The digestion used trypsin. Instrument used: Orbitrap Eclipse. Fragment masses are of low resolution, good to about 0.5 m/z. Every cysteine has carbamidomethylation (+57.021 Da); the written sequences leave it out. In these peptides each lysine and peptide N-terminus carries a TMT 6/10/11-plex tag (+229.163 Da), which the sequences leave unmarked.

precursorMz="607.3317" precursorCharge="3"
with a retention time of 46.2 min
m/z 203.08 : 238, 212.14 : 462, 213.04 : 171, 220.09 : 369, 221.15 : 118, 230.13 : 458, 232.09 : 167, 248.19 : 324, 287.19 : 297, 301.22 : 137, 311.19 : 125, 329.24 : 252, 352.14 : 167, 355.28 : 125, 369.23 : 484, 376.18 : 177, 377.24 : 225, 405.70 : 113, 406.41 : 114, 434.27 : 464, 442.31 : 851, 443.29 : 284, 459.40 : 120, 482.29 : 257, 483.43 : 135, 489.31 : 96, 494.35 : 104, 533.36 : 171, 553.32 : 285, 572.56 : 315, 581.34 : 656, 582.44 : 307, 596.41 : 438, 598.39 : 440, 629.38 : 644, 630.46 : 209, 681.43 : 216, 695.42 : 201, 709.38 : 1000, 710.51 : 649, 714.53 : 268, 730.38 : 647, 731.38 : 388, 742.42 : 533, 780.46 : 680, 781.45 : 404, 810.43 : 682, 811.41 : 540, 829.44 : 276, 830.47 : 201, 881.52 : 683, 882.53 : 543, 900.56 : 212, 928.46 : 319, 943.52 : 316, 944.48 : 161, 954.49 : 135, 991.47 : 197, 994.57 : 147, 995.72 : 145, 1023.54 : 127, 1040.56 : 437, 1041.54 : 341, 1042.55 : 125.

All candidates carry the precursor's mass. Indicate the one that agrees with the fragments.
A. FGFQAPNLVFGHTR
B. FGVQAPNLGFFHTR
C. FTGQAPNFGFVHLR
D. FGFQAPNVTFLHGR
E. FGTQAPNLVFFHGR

D, peptide FGFQAPNVTFLHGR.

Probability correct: 0.99
Fragment assignments:
* 232.09 = y2
* 369.23 = y3
* 482.29 = y4
* 629.38 = y5
* 730.38 = y6
* 829.44 = y7
* 943.52 = y8
* 1040.56 = y9
* 377.24 = b1
* 434.27 = b2
* 581.34 = b3
* 709.38 = b4
* 780.46 = b5
* 991.47 = b7
* 596.41 = b9^2+
* 352.14 = y3-NH3
* 1023.54 = y9-NH3
* 553.32 = a3
* 681.43 = a4
* 406.41 = y7-H2O^2+ or a2
* 582.44 = b3 13C
* 630.46 = y5 13C
* 731.38 = y6 13C
* 781.45 = b5 13C
* 944.48 = y8 13C
* 1041.54 = y9 13C